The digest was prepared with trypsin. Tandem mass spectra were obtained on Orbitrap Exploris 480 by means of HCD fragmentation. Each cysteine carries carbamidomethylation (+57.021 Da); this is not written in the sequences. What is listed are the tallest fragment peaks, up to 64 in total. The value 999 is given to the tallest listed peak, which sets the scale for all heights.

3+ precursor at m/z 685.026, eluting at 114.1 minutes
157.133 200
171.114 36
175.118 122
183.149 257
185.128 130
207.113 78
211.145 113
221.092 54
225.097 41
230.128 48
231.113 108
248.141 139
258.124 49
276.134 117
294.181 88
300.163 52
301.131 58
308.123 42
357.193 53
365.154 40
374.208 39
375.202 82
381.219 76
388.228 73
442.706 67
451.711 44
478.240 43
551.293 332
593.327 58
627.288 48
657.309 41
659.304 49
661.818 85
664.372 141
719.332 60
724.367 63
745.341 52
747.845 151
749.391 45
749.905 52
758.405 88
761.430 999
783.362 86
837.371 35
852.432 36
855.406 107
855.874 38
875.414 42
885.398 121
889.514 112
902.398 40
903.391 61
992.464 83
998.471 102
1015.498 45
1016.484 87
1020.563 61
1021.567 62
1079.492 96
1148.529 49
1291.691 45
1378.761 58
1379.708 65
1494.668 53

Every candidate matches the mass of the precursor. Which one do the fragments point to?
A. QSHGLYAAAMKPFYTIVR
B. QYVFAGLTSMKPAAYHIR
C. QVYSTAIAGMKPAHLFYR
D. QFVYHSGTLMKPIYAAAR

Candidate D: QFVYHSGTLMKPIYAAAR. Matched b and y ion counts: 1 for A, 2 for B, 1 for C and 12 for D.

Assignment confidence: firm
Assigned peaks: 175.118 y1, 183.149 internal PI-CO, 211.145 internal PI, 225.097 internal HS, 248.141 a2, 258.124 b2-H2O, 276.134 b2, 300.163 y3-NH3, 301.131 internal YH, 357.193 b3-H2O, 374.208 internal PIY, 375.202 b3, 381.219 y7^2+, 388.228 y4, 451.711 b8-H2O^2+, 551.293 y5, 657.309 b5-H2O, 664.372 y6, 758.405 y14^2+, 761.430 y7, 889.514 y8, 903.391 b8-NH3, 1015.498 b9-H2O, 1016.484 b9-NH3, 1020.563 y9, 1021.567 y9 13C, 1378.761 y13